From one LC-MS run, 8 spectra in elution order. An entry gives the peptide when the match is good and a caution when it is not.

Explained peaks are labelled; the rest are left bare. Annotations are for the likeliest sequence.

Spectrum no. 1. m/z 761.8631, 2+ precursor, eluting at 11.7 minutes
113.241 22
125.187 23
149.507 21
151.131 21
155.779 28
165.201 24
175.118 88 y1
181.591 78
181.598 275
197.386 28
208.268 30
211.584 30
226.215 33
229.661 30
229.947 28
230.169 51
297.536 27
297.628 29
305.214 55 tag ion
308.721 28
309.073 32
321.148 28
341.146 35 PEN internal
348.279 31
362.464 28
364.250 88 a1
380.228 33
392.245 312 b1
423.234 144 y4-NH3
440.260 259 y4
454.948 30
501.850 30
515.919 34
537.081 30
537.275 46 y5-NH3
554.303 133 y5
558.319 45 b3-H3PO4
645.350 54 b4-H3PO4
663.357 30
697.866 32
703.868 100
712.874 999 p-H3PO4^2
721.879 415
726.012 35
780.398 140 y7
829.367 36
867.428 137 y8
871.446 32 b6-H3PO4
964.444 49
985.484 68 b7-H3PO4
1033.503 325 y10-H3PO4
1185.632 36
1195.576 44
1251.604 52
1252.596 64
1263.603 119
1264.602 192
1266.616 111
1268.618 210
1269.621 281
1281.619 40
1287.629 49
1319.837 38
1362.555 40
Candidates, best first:
- [TMTpro]-SPS[Phospho]SPENPPAR (probable, 95%)
Mods: a TMTpro tag on the N-terminus and phosphorylation on S3; Intensity explained: 49%; Taxon: Mus musculus

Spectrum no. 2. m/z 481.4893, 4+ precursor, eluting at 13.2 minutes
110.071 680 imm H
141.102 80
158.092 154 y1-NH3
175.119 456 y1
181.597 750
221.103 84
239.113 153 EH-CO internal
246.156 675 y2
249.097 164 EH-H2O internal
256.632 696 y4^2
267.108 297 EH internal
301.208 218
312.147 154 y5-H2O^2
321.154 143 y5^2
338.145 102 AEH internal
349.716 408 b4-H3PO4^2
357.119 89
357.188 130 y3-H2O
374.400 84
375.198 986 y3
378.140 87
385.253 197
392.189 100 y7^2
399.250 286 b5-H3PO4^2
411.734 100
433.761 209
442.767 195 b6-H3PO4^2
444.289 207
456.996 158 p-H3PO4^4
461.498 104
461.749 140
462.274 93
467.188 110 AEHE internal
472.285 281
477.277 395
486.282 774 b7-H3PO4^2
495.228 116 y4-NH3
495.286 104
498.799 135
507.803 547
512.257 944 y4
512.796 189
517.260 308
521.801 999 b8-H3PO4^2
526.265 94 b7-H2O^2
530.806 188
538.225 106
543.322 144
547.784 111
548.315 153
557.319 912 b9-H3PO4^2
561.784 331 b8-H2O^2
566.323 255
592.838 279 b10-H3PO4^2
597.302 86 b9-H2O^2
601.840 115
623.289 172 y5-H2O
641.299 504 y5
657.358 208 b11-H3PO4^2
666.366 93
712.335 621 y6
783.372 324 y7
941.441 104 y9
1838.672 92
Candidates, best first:
- [TMTpro]-RPAS[Phospho]VSSAAAEHEAR (secure, 99%)
Mods: a TMTpro tag on the N-terminus and phosphorylation on S4; Intensity explained: 69%; Taxon: Mus musculus

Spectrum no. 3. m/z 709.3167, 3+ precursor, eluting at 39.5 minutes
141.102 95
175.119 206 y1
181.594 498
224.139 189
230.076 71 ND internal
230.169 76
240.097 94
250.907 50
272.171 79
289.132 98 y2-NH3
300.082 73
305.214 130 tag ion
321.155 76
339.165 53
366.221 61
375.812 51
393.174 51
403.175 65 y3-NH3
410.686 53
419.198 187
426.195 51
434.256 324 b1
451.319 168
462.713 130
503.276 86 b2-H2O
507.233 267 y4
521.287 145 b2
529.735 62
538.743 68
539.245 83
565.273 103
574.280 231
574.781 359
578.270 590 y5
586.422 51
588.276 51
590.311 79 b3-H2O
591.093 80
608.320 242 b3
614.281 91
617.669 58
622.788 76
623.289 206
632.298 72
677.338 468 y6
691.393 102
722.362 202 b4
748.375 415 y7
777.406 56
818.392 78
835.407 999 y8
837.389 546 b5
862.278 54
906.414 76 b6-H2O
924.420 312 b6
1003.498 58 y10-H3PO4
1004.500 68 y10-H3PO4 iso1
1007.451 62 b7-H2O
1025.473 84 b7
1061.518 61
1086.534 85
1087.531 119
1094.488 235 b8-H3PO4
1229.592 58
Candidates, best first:
- [TMTpro]-ESSNDSTS[Phospho]VSAVASNMR (probable, 95%)
Mods: a TMTpro tag on the N-terminus and phosphorylation on S8; Intensity explained: 58%; Taxon: Mus musculus

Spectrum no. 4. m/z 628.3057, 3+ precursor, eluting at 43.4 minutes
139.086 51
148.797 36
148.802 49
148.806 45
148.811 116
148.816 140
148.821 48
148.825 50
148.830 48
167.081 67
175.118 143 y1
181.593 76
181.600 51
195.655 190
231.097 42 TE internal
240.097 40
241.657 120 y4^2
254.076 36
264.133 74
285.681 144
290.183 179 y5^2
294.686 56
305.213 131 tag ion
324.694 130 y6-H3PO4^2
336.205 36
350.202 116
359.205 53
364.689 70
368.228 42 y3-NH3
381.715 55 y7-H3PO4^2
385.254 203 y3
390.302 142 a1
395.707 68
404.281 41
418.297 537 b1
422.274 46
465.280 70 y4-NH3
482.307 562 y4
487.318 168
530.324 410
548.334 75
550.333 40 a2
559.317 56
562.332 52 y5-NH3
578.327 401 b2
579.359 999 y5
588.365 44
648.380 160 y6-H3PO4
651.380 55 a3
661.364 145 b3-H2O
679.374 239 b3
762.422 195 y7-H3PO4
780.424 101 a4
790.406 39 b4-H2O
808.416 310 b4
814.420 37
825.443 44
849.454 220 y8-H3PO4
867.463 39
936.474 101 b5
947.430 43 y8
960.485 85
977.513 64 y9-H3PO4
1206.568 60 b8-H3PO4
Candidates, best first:
- [TMTpro]-IC[Carbamidomethyl]TEQSNS[Phospho]PPPIR (secure, 99%)
Mods: a TMTpro tag on the N-terminus, carbamidomethylation on C2 and phosphorylation on S8; Intensity explained: 67%; Taxon: Mus musculus

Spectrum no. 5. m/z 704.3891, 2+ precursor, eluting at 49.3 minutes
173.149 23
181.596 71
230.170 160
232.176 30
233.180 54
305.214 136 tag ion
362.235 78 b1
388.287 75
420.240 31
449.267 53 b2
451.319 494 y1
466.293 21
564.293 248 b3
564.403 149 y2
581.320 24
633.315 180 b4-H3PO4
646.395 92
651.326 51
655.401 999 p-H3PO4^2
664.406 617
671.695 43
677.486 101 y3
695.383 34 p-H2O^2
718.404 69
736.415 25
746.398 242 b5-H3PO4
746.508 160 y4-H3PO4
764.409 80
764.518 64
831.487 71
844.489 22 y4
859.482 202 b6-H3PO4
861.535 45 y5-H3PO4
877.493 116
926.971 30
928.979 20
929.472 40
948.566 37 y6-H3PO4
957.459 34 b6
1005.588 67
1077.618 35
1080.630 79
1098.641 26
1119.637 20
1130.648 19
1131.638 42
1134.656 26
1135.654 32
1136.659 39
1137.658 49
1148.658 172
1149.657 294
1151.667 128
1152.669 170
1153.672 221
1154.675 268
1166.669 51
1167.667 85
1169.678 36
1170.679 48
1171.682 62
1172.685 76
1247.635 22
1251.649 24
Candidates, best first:
- [TMTpro]-GSDS[Phospho]LIK[TMTpro] (probable, 85%)
- [TMTpro]-GSDS[Phospho]IIK[TMTpro] (outside chance, 15%)
These differ only by I and L, which have the same mass.
Mods: a TMTpro tag on the N-terminus, phosphorylation on S4 and a TMTpro tag on K7; Intensity explained: 45%

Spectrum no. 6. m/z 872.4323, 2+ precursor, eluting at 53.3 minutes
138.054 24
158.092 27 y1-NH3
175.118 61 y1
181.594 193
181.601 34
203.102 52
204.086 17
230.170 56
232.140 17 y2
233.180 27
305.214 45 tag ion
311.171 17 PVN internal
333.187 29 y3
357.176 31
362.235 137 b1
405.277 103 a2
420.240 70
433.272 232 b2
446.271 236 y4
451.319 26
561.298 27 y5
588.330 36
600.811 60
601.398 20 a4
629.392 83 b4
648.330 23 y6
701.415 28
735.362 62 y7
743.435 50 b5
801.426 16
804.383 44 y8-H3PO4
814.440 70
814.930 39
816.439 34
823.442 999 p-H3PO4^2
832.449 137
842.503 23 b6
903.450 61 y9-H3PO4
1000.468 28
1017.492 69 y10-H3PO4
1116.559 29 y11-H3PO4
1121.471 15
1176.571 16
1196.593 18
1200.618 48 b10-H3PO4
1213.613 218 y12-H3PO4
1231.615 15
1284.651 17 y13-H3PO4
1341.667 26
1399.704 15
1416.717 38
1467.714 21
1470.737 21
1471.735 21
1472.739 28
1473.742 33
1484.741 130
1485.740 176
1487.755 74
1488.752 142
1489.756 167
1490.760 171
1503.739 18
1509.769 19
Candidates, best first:
- [TMTpro]-GAPVNVS[Phospho]SSDLTGR (probable, 95%)
Mods: a TMTpro tag on the N-terminus and phosphorylation on S7; Intensity explained: 56%; Taxon: Mus musculus

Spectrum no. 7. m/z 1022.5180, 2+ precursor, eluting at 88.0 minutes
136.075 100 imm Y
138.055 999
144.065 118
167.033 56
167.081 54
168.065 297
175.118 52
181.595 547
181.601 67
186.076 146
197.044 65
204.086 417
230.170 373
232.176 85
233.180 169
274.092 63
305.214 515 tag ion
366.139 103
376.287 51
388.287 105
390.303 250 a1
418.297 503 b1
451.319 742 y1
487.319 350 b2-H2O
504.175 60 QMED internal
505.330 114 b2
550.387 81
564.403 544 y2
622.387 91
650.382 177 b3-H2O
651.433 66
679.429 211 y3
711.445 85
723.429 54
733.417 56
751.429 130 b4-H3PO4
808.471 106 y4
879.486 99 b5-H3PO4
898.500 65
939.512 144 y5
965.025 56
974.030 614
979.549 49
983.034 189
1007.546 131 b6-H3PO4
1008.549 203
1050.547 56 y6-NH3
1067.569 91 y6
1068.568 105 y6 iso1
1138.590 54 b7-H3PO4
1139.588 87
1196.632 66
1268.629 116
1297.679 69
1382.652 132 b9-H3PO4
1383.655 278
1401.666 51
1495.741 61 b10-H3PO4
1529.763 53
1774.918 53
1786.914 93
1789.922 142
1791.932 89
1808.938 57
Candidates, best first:
- [TMTpro]-LSYT[Phospho]QQMEDLK[TMTpro] (uncertain, 60%)
- [TMTpro]-LS[Phospho]YTQQMEDLK[TMTpro] (uncertain, 40%)
Too few site-determining ions to place the modification firmly.
Taxon: Mus musculus

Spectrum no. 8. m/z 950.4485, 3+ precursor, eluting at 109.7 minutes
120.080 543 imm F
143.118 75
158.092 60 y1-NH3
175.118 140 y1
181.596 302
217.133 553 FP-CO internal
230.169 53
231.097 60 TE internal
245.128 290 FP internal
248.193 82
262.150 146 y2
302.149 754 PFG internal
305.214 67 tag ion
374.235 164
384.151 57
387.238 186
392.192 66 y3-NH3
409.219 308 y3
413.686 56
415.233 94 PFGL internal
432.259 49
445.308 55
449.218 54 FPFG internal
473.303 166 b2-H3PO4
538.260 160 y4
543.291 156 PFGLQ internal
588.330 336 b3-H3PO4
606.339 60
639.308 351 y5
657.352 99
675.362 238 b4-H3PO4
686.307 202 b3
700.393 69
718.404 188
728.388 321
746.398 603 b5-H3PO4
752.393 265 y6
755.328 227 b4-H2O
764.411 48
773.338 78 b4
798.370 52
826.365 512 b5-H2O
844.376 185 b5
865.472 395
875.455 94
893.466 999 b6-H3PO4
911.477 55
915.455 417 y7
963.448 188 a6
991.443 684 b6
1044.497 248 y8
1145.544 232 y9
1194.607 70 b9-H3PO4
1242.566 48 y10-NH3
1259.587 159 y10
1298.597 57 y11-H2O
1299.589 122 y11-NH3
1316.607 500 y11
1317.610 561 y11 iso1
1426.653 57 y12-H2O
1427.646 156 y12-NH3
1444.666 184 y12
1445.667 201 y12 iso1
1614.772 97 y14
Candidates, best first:
- [TMTpro]-S[Phospho]VDSAFPFGLQGNTEYLTEFSR (secure, 99%)
Mods: a TMTpro tag on the N-terminus and phosphorylation on S1; Intensity explained: 83%; Taxon: Mus musculus

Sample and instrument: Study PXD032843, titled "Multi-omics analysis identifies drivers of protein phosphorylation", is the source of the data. Sample from Mus musculus. Sample conditions: strain: Collaborative Cross strains (mixed in multiplex); material: heart; treatment: fasted 6 hours; extract: Fe-NTA phosphopeptide enrichment; multiplexed samples: male and female mice of 58 Collaborative Cross strains plus pooled reference. The proteins underwent trypsin digestion. Fragmentation by HCD.